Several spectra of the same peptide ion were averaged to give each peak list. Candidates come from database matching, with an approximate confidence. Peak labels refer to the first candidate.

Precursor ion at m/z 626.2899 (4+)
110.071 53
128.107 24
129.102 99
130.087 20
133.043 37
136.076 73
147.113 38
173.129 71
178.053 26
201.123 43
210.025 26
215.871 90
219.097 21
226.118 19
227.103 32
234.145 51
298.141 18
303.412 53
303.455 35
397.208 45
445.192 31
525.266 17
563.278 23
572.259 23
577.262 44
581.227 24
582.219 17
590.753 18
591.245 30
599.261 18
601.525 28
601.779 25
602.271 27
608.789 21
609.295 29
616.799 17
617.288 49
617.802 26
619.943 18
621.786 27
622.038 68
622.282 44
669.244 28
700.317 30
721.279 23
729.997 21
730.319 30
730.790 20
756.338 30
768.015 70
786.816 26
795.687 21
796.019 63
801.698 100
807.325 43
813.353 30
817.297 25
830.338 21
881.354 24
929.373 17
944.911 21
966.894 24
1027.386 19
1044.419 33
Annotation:
y21+++ 801.698
y1-H2O 129.102
immonium Y 136.076
a2 173.129
y20+++ 768.015
p-NH3++++ 622.038
immonium H 110.071
y2 234.145
y3 397.208
p-NH3++++ isotope 622.282
b2 201.123
y1 147.113
y9 1044.419
y6 700.317
y19+++ isotope 730.319
y10++ 591.245
y21++++ 601.525
p-H2O++++ 621.786
y13++ 786.816
y21++++ isotope 601.779
b15+++ 563.278
y12-H2O++ 721.279
y14++ 830.338
y19+++ 729.997
y1-NH3 130.087
y9-NH3 1027.386
y5 599.261
b3-NH3 298.141
y8 929.373
b14+++ 525.266
Leading candidate: VTNKKGNTSLYDHN(+0.98)NN(+0.98)TSDYSK
Match probability: 0.45
Other contenders: VTNKKGNTSLYDHN(+0.98)N(+0.98)NTSDYSK (prob. 0.40); VTNKKGNTSLYDHNN(+0.98)N(+0.98)TSDYSK (prob. 0.05)
These differ only in where the modification sits.
Protein match: Protease 7 (ompT, P09169)
Protein positions: 276-297
Species: Escherichia coli

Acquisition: Sampled organism(s): Escherichia coli. Ions fragmented via HCD.